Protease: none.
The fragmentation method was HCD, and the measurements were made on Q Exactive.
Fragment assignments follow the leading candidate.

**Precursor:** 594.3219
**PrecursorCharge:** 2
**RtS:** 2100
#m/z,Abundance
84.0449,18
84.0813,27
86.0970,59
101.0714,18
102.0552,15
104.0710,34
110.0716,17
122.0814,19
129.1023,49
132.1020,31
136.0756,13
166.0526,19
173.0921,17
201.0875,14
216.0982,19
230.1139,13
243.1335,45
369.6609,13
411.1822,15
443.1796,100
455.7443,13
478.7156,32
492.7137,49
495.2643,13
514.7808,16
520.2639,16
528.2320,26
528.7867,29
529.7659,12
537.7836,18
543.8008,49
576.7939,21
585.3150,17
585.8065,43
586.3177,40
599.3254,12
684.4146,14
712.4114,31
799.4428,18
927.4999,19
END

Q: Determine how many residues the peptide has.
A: Residue count: 10.

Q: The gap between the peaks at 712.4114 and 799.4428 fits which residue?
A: A difference of 87.0314 is observed; it matches serine (S), residue mass 87.0320.

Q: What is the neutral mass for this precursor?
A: Take the m/z, subtract 1.00728, multiply what remains by 2, and you get 1186.629 Da.

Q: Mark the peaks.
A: y1 132.1020, b2 201.0875, b5 599.3254, b6 712.4114, b7 799.4428, b8 927.4999, y2-H2O 243.1335, b8-NH3 2+ 455.7443, b9-NH3 2+ 520.2639, a2 173.0921, a6 684.4146, precursor-H2O 2+ 585.3150, precursor-NH3 2+ 585.8065, immonium E-H2O 84.0449, immonium K-NH3 84.0813, immonium L/I 86.0970, immonium Q 101.0714, immonium E 102.0552

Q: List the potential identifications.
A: AERKNISQEL
ID confidence: 99%

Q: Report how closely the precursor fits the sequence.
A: The error is -1.1 ppm relative to the theoretical m/z of 594.3226.

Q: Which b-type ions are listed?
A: b2, b5, b6, b7 and b8.